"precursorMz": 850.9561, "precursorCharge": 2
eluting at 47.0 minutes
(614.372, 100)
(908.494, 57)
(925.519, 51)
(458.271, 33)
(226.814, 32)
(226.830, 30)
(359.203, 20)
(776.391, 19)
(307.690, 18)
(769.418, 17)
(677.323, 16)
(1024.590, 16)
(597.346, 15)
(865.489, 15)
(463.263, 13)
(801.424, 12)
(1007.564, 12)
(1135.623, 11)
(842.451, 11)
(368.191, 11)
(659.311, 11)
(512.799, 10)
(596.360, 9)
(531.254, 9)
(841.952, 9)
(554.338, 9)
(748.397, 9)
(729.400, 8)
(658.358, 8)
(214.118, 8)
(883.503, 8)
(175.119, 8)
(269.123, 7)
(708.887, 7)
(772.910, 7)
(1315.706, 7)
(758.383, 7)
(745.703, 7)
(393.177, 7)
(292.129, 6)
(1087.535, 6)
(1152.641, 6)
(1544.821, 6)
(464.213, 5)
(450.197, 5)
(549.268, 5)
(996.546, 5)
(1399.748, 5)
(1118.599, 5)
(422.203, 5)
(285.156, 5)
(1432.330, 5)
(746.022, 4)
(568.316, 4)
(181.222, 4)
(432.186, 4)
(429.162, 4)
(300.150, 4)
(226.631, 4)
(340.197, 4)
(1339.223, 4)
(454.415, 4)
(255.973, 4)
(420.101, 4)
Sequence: VGGATYQVPVDVRPSR
Match confidence: confident, 99%
PTMs: none | Theoretical neutral mass: 1699.9006 Da | Error: -1.7 ppm | Source protein: Small ribosomal subunit protein uS7 (rpsG, Q6MJ12) | Position in protein: 81-96 | Taxon: Bdellovibrio bacteriovorus | Measured neutral mass: 1699.898 Da | Order not shown by the fragments: P9-V10, V12-R13, P14-S15
Marked peaks: {"y1": 175.119, "y3": 359.203, "y5": 614.372, "y6": 729.400, "y8": 925.519, "y8^2": 463.263, "y9": 1024.590, "y9^2": 512.799, "y10": 1152.641, "y11": 1315.706, "y11^2": 658.358, "y12^2": 708.887, "y14": 1544.821, "y14^2": 772.910, "y15^2": 801.424, "b3": 214.118, "b4": 285.156, "b6": 549.268, "b7": 677.323, "b8": 776.391, "b11": 1087.535, "y5-H2O": 596.360, "y5-NH3": 597.346, "y8-NH3": 908.494, "y9-NH3": 1007.564, "y10-NH3": 1135.623, "y10-NH3^2": 568.316, "b5-H2O": 368.191, "b6-H2O": 531.254, "b7-H2O": 659.311, "b8-H2O": 758.383, "a8": 748.397, "parent-H2O^2": 841.952, "parent-NH3^2": 842.451, "internal YQ": 292.129, "internal TYQ": 393.177, "internal ATYQ": 464.213}

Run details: Enzymatic digestion was performed using trypsin. Mass spectrometer used: Orbitrap Fusion Lumos.